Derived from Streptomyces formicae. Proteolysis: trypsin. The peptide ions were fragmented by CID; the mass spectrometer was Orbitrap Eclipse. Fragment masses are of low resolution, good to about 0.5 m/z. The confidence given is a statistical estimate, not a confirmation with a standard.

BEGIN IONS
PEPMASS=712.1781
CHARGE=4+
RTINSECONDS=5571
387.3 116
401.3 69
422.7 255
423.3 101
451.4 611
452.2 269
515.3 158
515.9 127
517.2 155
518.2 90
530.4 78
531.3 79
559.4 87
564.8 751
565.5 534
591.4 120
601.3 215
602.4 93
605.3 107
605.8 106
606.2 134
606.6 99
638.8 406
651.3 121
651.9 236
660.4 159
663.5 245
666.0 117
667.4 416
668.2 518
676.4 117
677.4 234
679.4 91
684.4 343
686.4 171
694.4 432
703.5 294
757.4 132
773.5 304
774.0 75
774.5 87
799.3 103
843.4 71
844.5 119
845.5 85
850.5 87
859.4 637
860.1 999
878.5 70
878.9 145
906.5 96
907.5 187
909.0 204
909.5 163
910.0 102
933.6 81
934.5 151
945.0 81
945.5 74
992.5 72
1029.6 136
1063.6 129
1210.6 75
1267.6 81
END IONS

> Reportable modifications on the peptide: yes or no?
Yes, it carries a TMTpro tag on the N-terminus, a TMTpro tag on K17 and a TMTpro tag on K18.

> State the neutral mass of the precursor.
Evaluating 4 × (m/z − 1.00728) gives 2844.683 Da.

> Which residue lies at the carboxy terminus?
Lysine, K.

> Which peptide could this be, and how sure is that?
[+304.2071]-LIELAGQVDGLVTDSFK[+304.2071]K[+304.2071]
Chance of being right: 99%

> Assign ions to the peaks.
859.4: y10²⁺
451.4: y1
668.2: y13³⁺
667.4: y6²⁺
773.5: b4
909.5: y11²⁺
660.4: b3
1029.6: b7
844.5: b5
559.4: y4²⁺
531.3: b2
774.0: y8²⁺
992.5: y13-H2O²⁺

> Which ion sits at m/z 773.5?
m/z 773.5 corresponds to b4, i.e. the first 4 residues (LIEL), charge 1+.

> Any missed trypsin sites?
1 skipped, after K17.

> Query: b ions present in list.
b2, b3, b4, b5 and b7.